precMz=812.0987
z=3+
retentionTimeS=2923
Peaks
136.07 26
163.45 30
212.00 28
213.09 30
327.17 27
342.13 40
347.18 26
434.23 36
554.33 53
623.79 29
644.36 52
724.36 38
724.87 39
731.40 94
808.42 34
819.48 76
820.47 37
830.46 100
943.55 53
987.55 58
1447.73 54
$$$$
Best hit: [+57.0215]-ASKPLPPAPAPDEYLVSPITGEK
Posterior probability: 30%
Competing matches: ASK[+57.0215]PLPPAPAPDEYLVSPITGEK 5%
Peak annotations for the leading candidate:
830.46	y8
731.40	y7
819.48	b8
1447.73	y13
554.33	b5
943.55	y9
644.36	y6
342.13	internal PDE
724.36	y13 2+
434.23	y4
808.42	y15 2+
213.09	internal PD
136.07	imm Y

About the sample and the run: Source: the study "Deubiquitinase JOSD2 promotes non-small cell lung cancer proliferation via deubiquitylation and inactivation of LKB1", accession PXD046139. The sample was prepared from Homo sapiens. The sample: material: cell lysate affinity pull-down. enzyme=trypsin. MS instrument: Q Exactive Plus | fragmentation: HCD.